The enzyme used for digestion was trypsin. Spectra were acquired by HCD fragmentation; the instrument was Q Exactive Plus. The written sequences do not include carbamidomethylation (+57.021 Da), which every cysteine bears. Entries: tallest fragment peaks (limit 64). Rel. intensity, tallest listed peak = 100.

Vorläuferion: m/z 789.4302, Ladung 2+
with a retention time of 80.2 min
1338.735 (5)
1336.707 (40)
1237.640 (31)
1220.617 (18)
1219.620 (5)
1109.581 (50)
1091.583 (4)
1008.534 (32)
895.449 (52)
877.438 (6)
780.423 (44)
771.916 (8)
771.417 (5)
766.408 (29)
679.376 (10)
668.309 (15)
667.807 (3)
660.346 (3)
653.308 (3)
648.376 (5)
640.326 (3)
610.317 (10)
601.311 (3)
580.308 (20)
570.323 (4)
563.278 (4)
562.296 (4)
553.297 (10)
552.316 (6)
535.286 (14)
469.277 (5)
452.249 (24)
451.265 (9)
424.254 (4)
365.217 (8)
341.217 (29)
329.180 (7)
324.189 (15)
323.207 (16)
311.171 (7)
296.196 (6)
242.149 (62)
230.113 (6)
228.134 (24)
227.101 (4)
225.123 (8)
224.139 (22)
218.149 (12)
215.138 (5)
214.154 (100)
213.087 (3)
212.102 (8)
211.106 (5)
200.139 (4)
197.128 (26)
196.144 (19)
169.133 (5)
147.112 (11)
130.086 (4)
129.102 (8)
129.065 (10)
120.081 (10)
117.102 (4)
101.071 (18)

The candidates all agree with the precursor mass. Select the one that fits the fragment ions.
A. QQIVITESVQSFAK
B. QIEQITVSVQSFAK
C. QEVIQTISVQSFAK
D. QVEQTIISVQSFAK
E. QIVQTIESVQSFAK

The answer is E. Count the b and y ions that match: 10 for A, 9 for B, 7 for C, 8 for D and 16 for E.

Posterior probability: 99%
What each peak is:
101.071	a1
120.081	imm. F
129.102	y1-18
130.086	y1-17
147.112	y1
197.128	int(TI-18)
200.139	y2-18
212.102	int(QT-18)
214.154	a2
215.138	int(TI)
218.149	y2
224.139	b2-18
225.123	b2-17
228.134	int(VQ)
230.113	int(QT)
242.149	b2
311.171	int(VQT-18)
323.207	b3-18
324.189	b3-17
329.180	int(VQT)
341.217	b3
365.217	y3
451.265	b4-18
452.249	y4
469.277	b4
552.316	b5-18
553.297	b5-17
562.296	y5-18
563.278	y5-17
570.323	b5
580.308	y5
610.317	y11-18^2
660.346	y12-17^2
679.376	y6
766.408	y7
780.423	p-18^2
877.438	y8-18
895.449	y8
1008.534	y9
1109.581	y10
1219.620	y11-18
1220.617	y11-17
1237.640	y11
1336.707	y12